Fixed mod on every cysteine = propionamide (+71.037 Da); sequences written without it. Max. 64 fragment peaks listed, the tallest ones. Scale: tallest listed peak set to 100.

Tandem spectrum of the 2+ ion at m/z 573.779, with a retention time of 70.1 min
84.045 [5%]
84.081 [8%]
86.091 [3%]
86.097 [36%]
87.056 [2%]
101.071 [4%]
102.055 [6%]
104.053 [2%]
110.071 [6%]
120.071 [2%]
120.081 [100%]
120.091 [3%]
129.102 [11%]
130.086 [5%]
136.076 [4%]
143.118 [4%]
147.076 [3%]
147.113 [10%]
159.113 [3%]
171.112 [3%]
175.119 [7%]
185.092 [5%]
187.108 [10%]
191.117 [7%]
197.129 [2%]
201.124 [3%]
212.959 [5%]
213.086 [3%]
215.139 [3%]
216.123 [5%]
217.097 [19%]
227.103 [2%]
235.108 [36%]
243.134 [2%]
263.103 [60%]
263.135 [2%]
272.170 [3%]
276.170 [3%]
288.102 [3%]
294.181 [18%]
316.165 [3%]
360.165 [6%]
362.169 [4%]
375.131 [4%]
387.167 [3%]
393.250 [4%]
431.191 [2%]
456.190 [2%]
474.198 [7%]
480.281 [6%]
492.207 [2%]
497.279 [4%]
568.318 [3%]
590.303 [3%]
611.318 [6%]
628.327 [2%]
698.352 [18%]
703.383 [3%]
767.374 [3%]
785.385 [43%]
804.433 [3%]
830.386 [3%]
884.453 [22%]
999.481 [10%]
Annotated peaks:
imm. K-NH3	84.081
imm. M	104.053
imm. F	120.081
y1-H2O	129.102
y1-NH3	130.086
y1	147.113
VS-CO internal	159.113
VS internal	187.108
a2	235.108
b2	263.103
y2-H2O	276.170
y2	294.181
b3	362.169
y3	393.250
b4-H2O	431.191
y4	480.281
y5	611.318
y6	698.352
y7-H2O	767.374
y7	785.385
y8	884.453
y9	999.481
Sequence: FDVSSMSVFK (99%)
Molecular formula: C52H79N11O16S | Monoisotopic mass: 1145.5427 Da | Share of listed intensity explained: 66% | Bonds covered: 9 of 9 | From protein: Protein Niban 2 (NIBAN2, A0AAA9RW37) | Location: 561-570 | Protein's organism: Bos taurus | Neutral mass: 1145.543 Da | Stretches of unproven order: none

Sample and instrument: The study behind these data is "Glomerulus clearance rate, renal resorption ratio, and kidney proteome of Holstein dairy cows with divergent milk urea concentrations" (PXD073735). The sample is from Bos taurus. Recorded for this sample: strain: German Holstein; material: kidney cortex and medulla; medium: total mixed ration, 15% crude protein. Proteolytic enzyme: trypsin. The mass spectrometer used for acquisition was Q Exactive HF.